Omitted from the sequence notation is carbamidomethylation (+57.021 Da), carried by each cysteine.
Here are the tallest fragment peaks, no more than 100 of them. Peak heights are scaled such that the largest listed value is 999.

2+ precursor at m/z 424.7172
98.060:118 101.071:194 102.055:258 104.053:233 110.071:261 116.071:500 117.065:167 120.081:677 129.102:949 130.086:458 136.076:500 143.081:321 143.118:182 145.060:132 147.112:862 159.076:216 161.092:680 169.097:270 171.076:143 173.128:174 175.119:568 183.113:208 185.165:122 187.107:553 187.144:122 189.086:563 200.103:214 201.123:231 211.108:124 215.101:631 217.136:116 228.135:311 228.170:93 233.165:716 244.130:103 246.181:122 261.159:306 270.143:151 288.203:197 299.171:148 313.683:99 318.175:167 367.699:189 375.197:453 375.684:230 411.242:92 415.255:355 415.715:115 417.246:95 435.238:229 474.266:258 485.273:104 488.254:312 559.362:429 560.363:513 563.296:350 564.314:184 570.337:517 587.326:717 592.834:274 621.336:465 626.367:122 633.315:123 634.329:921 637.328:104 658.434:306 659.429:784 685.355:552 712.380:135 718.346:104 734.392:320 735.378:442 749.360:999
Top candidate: VDAQM(+15.99)LR, probability 99%
Matched intensity: 23%
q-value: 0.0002
Peak labels: 101.071 [imm(Q)], 104.053 [imm(M)], 175.119 [y1], 187.107 [a2], 215.101 [b2], 288.203 [y2], 415.715 [prec-H2O(2+)], 435.238 [y3], 563.296 [y4], 570.337 [y5-CH4SO], 634.329 [y5], 749.360 [y6]

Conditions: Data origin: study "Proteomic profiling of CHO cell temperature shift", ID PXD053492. The origin of the sample is Cricetulus griseus. The sample: strain: CHO-K1 (monoclonal antibody producing); material: cells; medium: SFM-II; treatment: temperature shift to 31 °C. The proteins had been digested by trypsin. Mass spectrometer Orbitrap Eclipse, fragmentation HCD.